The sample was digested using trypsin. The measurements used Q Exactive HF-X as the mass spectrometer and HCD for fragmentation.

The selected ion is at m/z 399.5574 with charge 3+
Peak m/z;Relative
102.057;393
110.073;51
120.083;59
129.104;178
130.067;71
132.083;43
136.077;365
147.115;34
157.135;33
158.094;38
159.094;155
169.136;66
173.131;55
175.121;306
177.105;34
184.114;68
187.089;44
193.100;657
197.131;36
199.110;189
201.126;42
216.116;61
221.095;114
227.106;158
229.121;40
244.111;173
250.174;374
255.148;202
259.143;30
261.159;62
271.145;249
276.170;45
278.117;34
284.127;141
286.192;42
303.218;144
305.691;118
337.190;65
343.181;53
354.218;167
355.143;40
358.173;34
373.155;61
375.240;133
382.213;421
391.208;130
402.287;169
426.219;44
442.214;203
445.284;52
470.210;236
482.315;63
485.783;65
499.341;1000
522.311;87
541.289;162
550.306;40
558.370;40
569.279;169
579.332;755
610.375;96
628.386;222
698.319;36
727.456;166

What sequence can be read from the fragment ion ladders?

The 3+ precursor ion, m/z 399.5574, has neutral mass 1195.650 Da.

y fragments, read from the C-terminus, starting with one water and one proton (19.018):
y1 175.121: +156.103 = R
y2 303.218: +128.097 = K
y3 402.287: +99.069 = V
y4 499.341: +97.054 = P
y5 628.386: +129.045 = E
y6 727.456: +99.070 = V
Gap between the last y ion and the whole peptide (MH+): 469.20 = a gap, not read here

We read the b series from the N-terminus, starting from a proton (1.007):
b2 227.106: +226.099 = a mass that would fit E + P
b3 284.127: +57.021 = G
b4 470.210: +186.083 = W
b5 569.279: +99.069 = V
b6 698.319: +129.040 = E

Partial sequence: <gap 226.099>GWVEPVKR.

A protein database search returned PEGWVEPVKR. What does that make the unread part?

226.099 Da is PE, whose residues add up to 226.095.
The peptide's calculated mass is 1195.635 Da.

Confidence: near certain, 99%
Ion assignments: 102.057 imm. E, 158.094 y1-17, 159.094 imm. W, 169.136 PV-28 internal, 175.121 y1, 197.131 PV internal, 199.110 a2, 201.126 VE-28 internal, 216.116 GW-28 internal, 227.106 b2, 229.121 VE internal, 244.111 GW internal, 250.174 y4^2, 284.127 b3, 286.192 y2-17, 303.218 y2, 305.691 y5-18^2, 343.181 GWV internal, 355.143 EGW-18 internal, 373.155 EGW internal, 402.287 y3, 442.214 a4, 470.210 b4, 482.315 y4-17, 485.783 y8^2, 499.341 y4, 550.306 y9^2, 569.279 b5, 610.375 y5-18, 628.386 y5, 698.319 b6, 727.456 y6